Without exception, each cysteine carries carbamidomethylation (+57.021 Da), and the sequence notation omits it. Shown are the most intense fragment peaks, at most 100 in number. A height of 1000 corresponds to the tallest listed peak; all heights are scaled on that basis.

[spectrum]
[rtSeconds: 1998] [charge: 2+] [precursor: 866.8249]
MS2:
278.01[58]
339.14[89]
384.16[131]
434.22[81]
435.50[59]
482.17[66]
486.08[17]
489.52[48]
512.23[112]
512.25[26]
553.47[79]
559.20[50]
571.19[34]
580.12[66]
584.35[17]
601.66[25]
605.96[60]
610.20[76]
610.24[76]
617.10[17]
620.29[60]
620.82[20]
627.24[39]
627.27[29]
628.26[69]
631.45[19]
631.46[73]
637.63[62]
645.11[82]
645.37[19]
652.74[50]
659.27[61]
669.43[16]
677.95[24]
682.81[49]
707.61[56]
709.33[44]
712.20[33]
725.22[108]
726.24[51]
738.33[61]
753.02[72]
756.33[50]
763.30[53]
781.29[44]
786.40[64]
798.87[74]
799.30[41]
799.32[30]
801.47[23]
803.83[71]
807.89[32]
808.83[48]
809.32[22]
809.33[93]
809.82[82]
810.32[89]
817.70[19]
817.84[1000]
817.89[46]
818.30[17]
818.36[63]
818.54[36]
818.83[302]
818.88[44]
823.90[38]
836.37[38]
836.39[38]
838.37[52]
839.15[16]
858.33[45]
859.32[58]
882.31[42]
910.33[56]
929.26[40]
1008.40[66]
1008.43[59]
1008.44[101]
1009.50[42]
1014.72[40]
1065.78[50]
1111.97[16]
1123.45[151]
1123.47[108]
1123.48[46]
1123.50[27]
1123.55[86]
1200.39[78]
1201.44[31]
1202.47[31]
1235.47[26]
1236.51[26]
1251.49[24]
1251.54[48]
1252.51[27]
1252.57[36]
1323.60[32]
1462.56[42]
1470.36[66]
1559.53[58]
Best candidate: GS(+79.97)WAQDGDESWMQR
Reliability: probable, 90%
Not ruled out: nothing close
PTMs: phosphorylation on S2
Chemical formula: C69H98N21O28PS
Theoretical neutral mass: 1731.6348 Da
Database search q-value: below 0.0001
From protein: Lysine-specific demethylase 2A (KDM2A, Q9Y2K7)
Residues: 882-895
Organism: Homo sapiens
Precursor neutral mass: 1731.635 Da
Order not shown by the fragments: G1-A4, G7-D8, E9-S10, M12-R14
Fragment annotation: {"b4-H3PO4": 384.16, "y3": 434.22, "b5-H3PO4": 512.23, "b5": 610.20, "y4": 620.29, "b6-H3PO4": 627.24, "b6": 725.22, "b8-H3PO4": 799.30, "precursor-H3PO4^2": 817.84, "y6-H2O": 818.36, "y6": 836.37, "y8": 1008.43, "y9": 1123.45, "b11-H3PO4": 1201.44, "y10": 1251.49}

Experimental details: Sample origin: Homo sapiens. Recorded for this sample: strain: HEK293T; material: cell lysate; extract: TiO2 phosphopeptide enrichment. The peptides come from proteins digested with trypsin.